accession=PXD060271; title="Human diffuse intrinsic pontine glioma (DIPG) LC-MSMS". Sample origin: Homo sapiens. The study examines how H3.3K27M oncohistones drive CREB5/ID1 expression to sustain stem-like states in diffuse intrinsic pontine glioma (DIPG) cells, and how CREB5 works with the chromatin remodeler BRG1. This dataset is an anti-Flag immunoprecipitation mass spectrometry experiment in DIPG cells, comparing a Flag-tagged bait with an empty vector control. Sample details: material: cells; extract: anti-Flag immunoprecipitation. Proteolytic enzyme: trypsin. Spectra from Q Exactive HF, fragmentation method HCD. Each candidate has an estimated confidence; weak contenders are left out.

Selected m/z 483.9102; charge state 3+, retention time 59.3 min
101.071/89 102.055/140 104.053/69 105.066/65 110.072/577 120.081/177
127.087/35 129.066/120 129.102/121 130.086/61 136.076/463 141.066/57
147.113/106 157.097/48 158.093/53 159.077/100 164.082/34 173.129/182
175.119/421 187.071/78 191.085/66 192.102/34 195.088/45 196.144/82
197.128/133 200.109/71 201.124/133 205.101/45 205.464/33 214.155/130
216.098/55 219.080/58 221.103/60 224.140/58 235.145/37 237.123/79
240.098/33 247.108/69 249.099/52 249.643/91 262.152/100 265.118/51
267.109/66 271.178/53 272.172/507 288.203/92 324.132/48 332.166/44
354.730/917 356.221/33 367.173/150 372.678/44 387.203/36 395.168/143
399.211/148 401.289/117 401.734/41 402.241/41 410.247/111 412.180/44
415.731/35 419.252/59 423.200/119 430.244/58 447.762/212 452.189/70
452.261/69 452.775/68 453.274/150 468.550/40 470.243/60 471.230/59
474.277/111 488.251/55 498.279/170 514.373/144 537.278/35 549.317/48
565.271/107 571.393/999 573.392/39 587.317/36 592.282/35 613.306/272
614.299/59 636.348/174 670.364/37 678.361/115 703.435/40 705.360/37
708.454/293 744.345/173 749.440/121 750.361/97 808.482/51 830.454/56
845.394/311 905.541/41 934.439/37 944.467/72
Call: QLYTVTMDVHSR
Confidence: very strong
Molecular formula: C62H100N18O20S; Intensity explained: 31%; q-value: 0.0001; Source protein: RNA cytidine acetyltransferase (NAT10, Q9H0A0); Residues: 159-170; Species: Homo sapiens; Order not shown by the fragments: Q1-T4
Peak assignments: y1 = 175.119 | y2 = 262.152 | y3 = 399.211 | y3++ = 200.109 | y4 = 498.279 | y4++ = 249.643 | y5 = 613.306 | y6 = 744.345 | y6++ = 372.678 | y7 = 845.394 | y7++ = 423.200 | y8 = 944.467 | y1-NH3 = 158.093 | b2-H2O = 224.140 | b3-H2O = 387.203 | b4-H2O = 488.251 | b5-H2O = 587.317 | b8-H2O = 934.439 | a1 = 101.071 | a2 = 214.155 | VTM internal = 332.166 | immonium M = 104.053 | immonium H = 110.072 | immonium Y = 136.076